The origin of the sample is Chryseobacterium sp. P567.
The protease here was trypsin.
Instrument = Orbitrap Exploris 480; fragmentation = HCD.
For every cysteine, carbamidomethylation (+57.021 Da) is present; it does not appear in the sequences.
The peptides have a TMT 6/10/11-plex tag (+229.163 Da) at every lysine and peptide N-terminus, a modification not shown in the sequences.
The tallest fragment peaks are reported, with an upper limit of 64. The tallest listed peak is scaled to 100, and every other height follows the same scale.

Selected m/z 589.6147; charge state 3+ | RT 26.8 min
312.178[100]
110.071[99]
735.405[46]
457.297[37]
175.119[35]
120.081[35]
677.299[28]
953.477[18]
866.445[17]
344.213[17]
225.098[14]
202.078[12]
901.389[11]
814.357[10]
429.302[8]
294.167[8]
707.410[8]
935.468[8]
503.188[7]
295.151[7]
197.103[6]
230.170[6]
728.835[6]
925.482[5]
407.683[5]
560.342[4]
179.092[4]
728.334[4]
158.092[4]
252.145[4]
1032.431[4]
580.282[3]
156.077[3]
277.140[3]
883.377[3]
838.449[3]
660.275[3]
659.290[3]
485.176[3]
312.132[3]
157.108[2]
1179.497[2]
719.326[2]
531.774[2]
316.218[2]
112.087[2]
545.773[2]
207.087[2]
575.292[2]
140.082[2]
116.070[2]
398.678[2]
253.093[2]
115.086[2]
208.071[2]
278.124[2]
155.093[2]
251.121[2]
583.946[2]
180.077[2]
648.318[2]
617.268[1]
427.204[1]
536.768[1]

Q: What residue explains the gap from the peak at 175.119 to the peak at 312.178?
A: The gap is 137.059, which matches histidine (H), residue mass 137.059.

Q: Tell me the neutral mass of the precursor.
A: 1765.822 Da, from (m/z − 1.00728) × 3.

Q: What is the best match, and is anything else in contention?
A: NLMFMSHSYDHR [very strong]

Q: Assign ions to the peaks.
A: 175.119 [y1] | 312.178 [y2] | 427.204 [y3] | 677.299 [y5] | 814.357 [y6] | 407.683 [y6++] | 901.389 [y7] | 1032.431 [y8] | 1179.497 [y9] | 344.213 [b1] | 457.297 [b2] | 735.405 [b4] | 866.445 [b5] | 953.477 [b6] | 545.773 [b7++] | 728.334 [b10++] | 157.108 [y1-H2O] | 158.092 [y1-NH3] | 294.167 [y2-H2O] | 295.151 [y2-NH3] | 659.290 [y5-H2O] | 660.275 [y5-NH3] | 398.678 [y6-H2O++] | 883.377 [y7-H2O] | 935.468 [b6-H2O] | 536.768 [b7-H2O++] | 580.282 [b8-H2O++] | 719.326 [b10-H2O++] | 316.218 [a1] | 429.302 [a2] | 560.342 [a3] | 707.410 [a4] | 838.449 [a5] | 925.482 [a6] | 197.103 [int. SH-CO] | 207.087 [int. SH-H2O] | 225.098 [int. SH] | 253.093 [int. DH] | 312.132 [int. SHS] | 503.188 [int. HSYD] | 110.071 [imm. H] | 112.087 [imm. R-NH3] | 120.081 [imm. F] | 230.170 [intact tag] | 728.835 [b10++ isotope]

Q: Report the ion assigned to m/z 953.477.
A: m/z: 953.477 | Ion: b6 | Description: the first 6 residues (NLMFMS), charge 1+

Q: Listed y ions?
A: y1, y2, y3, y5, y6, y7, y8 and y9.